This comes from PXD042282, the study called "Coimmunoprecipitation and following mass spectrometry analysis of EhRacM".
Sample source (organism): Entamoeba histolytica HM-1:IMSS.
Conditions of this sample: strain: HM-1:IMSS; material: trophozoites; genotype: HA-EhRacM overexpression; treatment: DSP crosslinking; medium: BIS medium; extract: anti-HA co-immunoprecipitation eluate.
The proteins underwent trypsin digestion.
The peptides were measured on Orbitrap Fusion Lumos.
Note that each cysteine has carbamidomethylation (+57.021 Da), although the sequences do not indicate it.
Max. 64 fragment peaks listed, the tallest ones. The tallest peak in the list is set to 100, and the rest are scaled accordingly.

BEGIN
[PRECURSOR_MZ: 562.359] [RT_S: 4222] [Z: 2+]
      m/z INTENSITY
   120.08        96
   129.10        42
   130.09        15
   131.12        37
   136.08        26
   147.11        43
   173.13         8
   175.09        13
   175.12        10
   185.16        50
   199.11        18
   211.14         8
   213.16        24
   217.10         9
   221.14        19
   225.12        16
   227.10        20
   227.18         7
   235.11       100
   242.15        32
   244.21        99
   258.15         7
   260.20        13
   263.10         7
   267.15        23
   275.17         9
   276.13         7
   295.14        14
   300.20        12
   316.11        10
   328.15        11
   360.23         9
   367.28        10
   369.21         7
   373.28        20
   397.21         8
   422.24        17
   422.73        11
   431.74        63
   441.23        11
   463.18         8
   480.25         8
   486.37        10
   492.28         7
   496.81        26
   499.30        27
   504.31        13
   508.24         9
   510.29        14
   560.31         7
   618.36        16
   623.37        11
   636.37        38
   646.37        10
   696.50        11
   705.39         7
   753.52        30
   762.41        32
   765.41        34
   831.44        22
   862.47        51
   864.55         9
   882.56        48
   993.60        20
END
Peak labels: y8+ (882.56); y1+ (147.11); y1-H2O+ (129.10); b2+ (242.15); y7+ (753.52); y9-H2O++ (496.81); y3+ (373.28); y9-NH3+ (993.60); b2-NH3+ (225.12); y1-NH3+ (130.09); y2+ (260.20); y6+ (696.50); y4+ (486.37); y8-H2O+ (864.55); b5-NH3+ (508.24); internal EGPL (397.21)
Leading candidate: IQEGPLILLK
Certainty: 0.99
Other candidates: n/a
Mods: none
Formula: C53H94N12O14
Calculated mass: 1122.7012 Da
Bonds covered: 7 of 9
Taxon: Entamoeba histolytica
Neutral mass: 1122.703 Da
Probably co-isolated: DFPETLFQK, 2+, precursor 562.79. Ions: b2+ (263.10); y2+ (275.17); y3+ (422.24); y5+ (636.37); y6+ (765.41); y7+ (862.47)